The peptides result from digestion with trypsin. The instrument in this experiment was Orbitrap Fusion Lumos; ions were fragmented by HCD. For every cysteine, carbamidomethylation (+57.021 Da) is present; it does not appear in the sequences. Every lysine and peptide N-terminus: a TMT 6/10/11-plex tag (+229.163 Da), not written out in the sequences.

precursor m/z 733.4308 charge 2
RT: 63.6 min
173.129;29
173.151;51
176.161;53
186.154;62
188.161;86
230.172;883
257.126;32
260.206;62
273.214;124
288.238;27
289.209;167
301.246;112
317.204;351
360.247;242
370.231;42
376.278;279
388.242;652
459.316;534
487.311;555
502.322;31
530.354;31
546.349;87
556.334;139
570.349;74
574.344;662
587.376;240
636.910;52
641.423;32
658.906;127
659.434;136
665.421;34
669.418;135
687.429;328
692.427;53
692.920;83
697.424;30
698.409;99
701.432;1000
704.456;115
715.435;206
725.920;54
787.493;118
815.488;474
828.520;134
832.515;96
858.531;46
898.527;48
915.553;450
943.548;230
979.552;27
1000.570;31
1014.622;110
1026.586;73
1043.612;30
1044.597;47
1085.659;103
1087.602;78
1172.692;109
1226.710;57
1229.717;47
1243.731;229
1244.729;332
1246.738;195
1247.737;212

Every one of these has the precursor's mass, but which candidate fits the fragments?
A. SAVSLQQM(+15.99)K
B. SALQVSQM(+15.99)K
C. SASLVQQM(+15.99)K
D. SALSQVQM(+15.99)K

Answer: A, SAVSLQQM(+15.99)K.

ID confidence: secure
Peak labels:
701.43 precursor-64^2
230.17 cleaved tag
574.34 b4
388.24 b2
487.31 b3
459.32 a3
815.49 b6
915.55 a7
317.20 b1
687.43 b5
376.28 y1
360.25 a2
587.38 y3-64
943.55 b7
715.44 y4-64
289.21 a1
556.33 b4-18
659.43 a5
669.42 b5-18
828.52 y5-64
787.49 a6
1014.62 y7-64
1085.66 y8-64
546.35 a4
1026.59 b8-64
370.23 b2-18
257.13 internal-QQ
979.55 y6